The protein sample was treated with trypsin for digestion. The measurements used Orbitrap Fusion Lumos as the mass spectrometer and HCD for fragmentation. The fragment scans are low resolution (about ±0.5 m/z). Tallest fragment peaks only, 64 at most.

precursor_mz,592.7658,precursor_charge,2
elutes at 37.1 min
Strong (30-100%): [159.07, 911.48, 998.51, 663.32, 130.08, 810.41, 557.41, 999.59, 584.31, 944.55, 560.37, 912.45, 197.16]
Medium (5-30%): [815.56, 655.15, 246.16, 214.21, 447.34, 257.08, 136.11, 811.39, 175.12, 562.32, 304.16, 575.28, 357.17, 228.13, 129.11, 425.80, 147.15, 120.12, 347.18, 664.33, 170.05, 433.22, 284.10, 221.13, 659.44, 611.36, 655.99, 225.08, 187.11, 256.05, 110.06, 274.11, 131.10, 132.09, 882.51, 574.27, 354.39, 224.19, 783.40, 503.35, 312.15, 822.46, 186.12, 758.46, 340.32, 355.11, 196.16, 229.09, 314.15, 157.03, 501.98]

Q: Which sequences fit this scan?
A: WSTFTEEER - secure

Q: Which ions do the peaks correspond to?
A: imm(F) = 120.12 | y1 = 175.12 | a2 = 246.16 | b2 = 274.11 | y2 = 304.16 | a3 = 347.18 | b3-H2O = 357.17 | y3 = 433.22 | y4 = 562.32 | y5 = 663.32 | y5 isotope = 664.33 | y6 = 810.41 | y6 isotope = 811.39 | y7 = 911.48 | y7 isotope = 912.45 | y8 = 998.51 | y8 isotope = 999.59